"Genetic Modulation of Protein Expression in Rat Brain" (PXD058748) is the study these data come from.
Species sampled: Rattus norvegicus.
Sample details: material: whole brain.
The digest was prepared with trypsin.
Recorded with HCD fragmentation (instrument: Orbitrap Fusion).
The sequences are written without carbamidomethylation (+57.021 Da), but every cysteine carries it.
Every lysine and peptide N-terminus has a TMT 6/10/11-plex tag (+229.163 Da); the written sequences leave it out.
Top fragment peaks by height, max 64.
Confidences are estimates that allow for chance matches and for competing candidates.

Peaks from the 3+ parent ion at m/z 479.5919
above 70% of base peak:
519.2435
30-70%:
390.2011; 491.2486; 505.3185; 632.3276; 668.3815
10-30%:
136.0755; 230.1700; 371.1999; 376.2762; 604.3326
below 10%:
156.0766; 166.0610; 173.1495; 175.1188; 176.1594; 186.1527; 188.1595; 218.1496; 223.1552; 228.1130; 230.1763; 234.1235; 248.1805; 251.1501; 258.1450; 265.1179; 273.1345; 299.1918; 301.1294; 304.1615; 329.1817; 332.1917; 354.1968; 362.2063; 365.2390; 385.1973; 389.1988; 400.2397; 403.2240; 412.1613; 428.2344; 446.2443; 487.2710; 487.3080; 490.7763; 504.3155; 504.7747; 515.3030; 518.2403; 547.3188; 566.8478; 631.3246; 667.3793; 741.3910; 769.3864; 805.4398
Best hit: CELHYEK
Estimated probability: 99%
Other candidates: n/a
Modified residues: only the fixed ones
Formula: C58[13C]8H103N13[15N]2O18S
Monoisotopic mass: 1435.7535 Da
Mass error: +0.2 ppm
Explained intensity: 84%
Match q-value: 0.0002
Assigned peaks:
136.0755  imm Y
223.1552  internal LH-28
230.1700  intact tag
251.1501  internal LH
273.1345  internal HY-28
301.1294  internal HY
362.2063  a1
376.2762  y1
385.1973  b4^2+
390.2011  b1
403.2240  y4^2+
487.3080  y2-18
491.2486  a2
505.3185  y2
519.2435  b2
604.3326  a3
632.3276  b3
668.3815  y3
741.3910  a4
769.3864  b4
805.4398  y4